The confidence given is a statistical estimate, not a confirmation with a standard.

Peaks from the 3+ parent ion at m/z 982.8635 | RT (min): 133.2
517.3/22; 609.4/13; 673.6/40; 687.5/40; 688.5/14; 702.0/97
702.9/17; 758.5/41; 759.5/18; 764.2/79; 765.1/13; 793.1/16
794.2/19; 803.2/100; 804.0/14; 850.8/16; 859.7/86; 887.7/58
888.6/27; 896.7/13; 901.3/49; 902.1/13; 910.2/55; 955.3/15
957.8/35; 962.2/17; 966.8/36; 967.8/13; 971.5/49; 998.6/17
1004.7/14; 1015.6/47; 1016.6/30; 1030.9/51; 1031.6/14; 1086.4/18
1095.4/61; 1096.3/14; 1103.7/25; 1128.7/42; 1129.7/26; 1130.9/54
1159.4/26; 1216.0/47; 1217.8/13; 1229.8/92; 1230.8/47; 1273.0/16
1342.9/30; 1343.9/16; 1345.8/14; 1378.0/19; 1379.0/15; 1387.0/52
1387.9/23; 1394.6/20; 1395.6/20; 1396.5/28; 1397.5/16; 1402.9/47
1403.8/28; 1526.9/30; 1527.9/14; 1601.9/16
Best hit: (tmtpro)-RVEESVVNQGW(ox)ITLQEAGINLDR
Match probability: 0.90
Modifications: a TMTpro tag on the N-terminus and oxidation on W11 | Chemical formula: C121[13C]7H209N35[15N]2O42 | Precursor error: +5.3 ppm | Share of listed intensity explained: 77% | Cleavages seen: 16 of 22 | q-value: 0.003 | Organism: Escherichia coli | Order not shown by the fragments: R1-V6, L21-D22
Marked peaks:
  517.3 y4
  609.4 b8(2+)
  673.6 b9(2+)
  687.5 y6
  688.5 y6 M+1
  702.0 b10(2+)
  758.5 y7
  759.5 y7 M+1
  794.2 b11-H2O(2+)
  803.2 b11(2+)
  859.7 b12(2+)
  887.7 y8
  901.3 b13-H2O(2+)
  910.2 b13(2+)
  957.8 b14-H2O(2+)
  966.8 b14(2+)
  998.6 y9-NH3
  1004.7 b6
  1015.6 y9
  1016.6 y9 M+1
  1030.9 b15(2+)
  1086.4 b16-H2O(2+)
  1095.4 b16(2+)
  1103.7 b7
  1128.7 y10
  1130.9 b17(2+)
  1159.4 b18(2+)
  1216.0 b19(2+)
  1217.8 b8
  1229.8 y11
  1230.8 y11 M+1
  1273.0 b20(2+)
  1342.9 y12
  1343.9 y12 M+1
  1345.8 b9
  1378.0 b22-H2O(2+)
  1387.0 b22(2+)
  1402.9 b10
  1403.8 b10 M+1
  1526.9 y13-H2O
  1527.9 y13-H2O M+1
  1601.9 y14

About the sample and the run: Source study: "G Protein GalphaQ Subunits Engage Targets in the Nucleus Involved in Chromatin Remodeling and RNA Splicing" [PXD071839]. Species: Homo sapiens. Experimental condition: strain: HEK293A; material: cells; extract: streptavidin pulldown of biotinylated proteins; multiplexed conditions: Galphaq(Q209L)-TurboID, Galphaq(wild type)-TurboID, TurboID-CaaX control. Proteins were proteolysed with trypsin. Instrument = Orbitrap Fusion; fragmentation = CID. Low-resolution MS/MS; allow 0.5 m/z on fragment masses.